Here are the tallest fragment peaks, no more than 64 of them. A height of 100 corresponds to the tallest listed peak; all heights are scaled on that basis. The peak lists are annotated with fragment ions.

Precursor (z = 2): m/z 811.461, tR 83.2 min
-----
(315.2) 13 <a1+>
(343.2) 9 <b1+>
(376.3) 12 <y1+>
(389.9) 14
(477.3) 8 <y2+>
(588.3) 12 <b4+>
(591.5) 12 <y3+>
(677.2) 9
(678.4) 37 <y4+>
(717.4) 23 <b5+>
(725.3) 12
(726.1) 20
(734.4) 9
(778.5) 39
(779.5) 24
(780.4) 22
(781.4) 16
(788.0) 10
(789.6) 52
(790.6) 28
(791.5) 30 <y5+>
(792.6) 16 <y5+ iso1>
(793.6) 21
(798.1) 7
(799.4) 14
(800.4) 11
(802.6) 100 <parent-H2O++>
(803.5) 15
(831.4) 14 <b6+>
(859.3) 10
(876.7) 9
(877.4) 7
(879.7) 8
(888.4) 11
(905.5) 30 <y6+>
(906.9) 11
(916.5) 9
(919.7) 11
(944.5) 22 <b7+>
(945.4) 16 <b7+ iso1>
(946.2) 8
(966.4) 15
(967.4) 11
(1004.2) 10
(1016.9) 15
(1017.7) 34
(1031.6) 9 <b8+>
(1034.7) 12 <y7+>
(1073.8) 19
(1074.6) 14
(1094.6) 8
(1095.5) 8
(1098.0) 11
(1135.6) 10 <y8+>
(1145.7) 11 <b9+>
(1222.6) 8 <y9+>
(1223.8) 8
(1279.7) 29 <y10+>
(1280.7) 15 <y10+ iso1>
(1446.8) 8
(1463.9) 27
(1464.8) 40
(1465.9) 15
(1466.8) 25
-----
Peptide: [TMT6plex]-IGSTENISNTK[TMT6plex]
How sure: confident, 99%
PTMs: a TMT 6/10/11-plex tag on the N-terminus and a TMT 6/10/11-plex tag on K11 | Chemical formula: C63[13C]8H122N16[15N]2O24 | Monoisotopic mass: 1620.9088 Da | Matched intensity: 40% | Bonds covered: 10 of 10 | Protein: E3 ubiquitin-protein ligase RBBP6 (RBBP6, Q7Z6E9) | Organism: Homo sapiens | Precursor neutral mass: 1620.907 Da | Order taken from the database: none

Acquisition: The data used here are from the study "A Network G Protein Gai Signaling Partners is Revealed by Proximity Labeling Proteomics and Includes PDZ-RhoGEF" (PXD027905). Material from Homo sapiens was analysed. Proteins were digested with trypsin. Which instrument and fragmentation? Orbitrap Fusion and CID. Fragment masses are of low resolution, good to about 0.5 m/z.